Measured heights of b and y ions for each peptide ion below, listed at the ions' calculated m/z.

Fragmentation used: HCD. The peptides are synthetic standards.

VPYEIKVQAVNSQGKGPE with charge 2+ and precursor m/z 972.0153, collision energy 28
197.128	29	b2
245.113	41	y2
302.135	45	y3
360.192	17	b3
430.230	38	y4
458.230	2	y9^2
487.251	67	y5
489.234	95	b4
602.318	74	b5
615.310	14	y6
621.348	2	b11^2
664.864	4	b12^2
671.360	14	y13^2
702.342	30	y7
727.902	15	y14^2
728.893	8	b13^2
730.413	61	b6
757.404	8	b14^2
792.423	17	y15^2
816.385	55	y8
821.452	55	b15^2
829.482	65	b7
849.962	85	b16^2
873.955	20	y16^2
898.489	16	b17^2
915.453	28	y9
922.481	100	y17^2
957.540	42	b8
986.490	51	y10
1028.578	43	b9
1114.549	43	y11
1127.646	43	b10
1213.617	56	y12
1241.689	17	b11
1328.721	8	b12
1341.712	52	y13
1454.796	18	y14
1456.779	17	b13
1513.801	9	b14
1583.839	8	y15
1698.917	5	b16
1746.902	10	y16

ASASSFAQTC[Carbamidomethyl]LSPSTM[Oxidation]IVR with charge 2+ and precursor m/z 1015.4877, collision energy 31
159.076	7	b2
175.119	19	y1
230.114	5	b3
274.187	9	y2
317.146	6	b4
387.271	6	y3
404.178	2	b5
534.307	5	y4
551.246	10	b6
622.283	12	b7
635.354	5	y5
722.387	6	y6
740.368	1	y13^2
750.342	11	b8
819.439	100	y7
851.389	7	b9
906.471	74	y8
1019.555	29	y9
1124.504	2	b11
1179.586	36	y10
1211.536	2	b12
1280.634	42	y11
1408.692	22	y12
1479.729	17	y13
1626.798	2	y14

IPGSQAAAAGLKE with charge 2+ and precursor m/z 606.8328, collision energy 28
148.060	1	y1
211.144	3	b2
268.166	1	b3
276.155	9	y2
355.198	1	b4
389.239	1	y3
446.261	3	y4
483.256	1	b5
517.298	3	y5
533.306	1	b12^2
550.291	100	y12^2
554.293	1	b6
588.335	2	y6
625.330	1	b7
659.372	3	y7
696.367	2	b8
730.409	4	y8
767.405	1	b9
824.426	7	b10
858.468	2	y9
937.510	7	b11
945.500	2	y10
1002.521	9	y11
1099.574	5	y12

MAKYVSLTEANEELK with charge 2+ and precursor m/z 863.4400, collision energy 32
147.113	22	y1
203.085	8	b2
260.197	18	y2
331.180	37	b3
389.239	12	y3
494.243	78	b4
518.282	12	y4
593.312	33	b5
632.325	15	y5
680.344	13	b6
703.362	18	y6
762.401	19	y13^2
793.428	10	b7
832.405	24	y7
933.452	37	y8
1046.536	24	y9
1133.568	100	y10
1232.637	65	y11
1395.700	38	y12

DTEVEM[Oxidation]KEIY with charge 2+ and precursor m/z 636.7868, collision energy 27
182.081	74	y1
217.082	25	b2
295.165	16	y2
346.124	32	b3
424.208	1	y3
425.187	6	b7^2
445.193	10	b4
464.228	2	y7^2
489.708	18	b8^2
546.250	2	b9^2
552.303	9	y4
574.235	5	b5
699.338	10	y5
721.271	10	b6
828.381	23	y6
849.366	14	b7
927.449	18	y7
978.408	100	b8
1056.492	9	y8
1091.493	41	b9